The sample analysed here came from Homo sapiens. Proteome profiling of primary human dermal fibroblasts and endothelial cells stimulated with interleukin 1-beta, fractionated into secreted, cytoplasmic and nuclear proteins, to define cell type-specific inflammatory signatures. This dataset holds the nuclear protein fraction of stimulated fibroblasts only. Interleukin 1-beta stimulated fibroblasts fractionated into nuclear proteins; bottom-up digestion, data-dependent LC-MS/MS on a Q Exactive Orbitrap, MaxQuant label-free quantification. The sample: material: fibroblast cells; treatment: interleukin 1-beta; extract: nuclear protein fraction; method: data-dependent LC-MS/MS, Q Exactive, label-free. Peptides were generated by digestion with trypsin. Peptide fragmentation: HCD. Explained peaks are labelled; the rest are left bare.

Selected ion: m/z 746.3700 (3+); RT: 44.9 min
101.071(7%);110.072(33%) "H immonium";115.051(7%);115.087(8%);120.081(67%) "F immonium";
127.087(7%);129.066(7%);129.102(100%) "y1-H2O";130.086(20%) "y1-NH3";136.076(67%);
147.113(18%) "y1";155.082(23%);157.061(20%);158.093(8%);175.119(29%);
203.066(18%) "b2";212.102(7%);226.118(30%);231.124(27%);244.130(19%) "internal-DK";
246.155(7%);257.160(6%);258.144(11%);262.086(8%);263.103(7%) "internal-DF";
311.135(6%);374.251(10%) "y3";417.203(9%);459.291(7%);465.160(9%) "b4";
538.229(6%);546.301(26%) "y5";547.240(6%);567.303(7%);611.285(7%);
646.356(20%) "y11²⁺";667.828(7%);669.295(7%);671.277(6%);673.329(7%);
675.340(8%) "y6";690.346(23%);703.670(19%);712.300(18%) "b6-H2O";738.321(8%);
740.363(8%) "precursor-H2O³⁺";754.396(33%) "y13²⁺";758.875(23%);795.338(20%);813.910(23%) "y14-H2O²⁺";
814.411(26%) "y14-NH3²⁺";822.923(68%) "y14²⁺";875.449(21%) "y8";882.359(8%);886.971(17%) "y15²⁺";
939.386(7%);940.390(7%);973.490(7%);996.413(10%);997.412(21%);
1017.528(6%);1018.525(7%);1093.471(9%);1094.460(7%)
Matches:
1. SDFDKHTDRFLSLEGDRAK: 99%
Mods: none; Chemical formula: C96H149N29O33; Monoisotopic mass: 2236.0873 Da; Matched intensity: 52%; Bond coverage: 10 of 18; Source protein: Inhibitor of nuclear factor kappa-B kinase-interacting protein (IKBIP, Q70UQ0); Location: 251-269; Species: Homo sapiens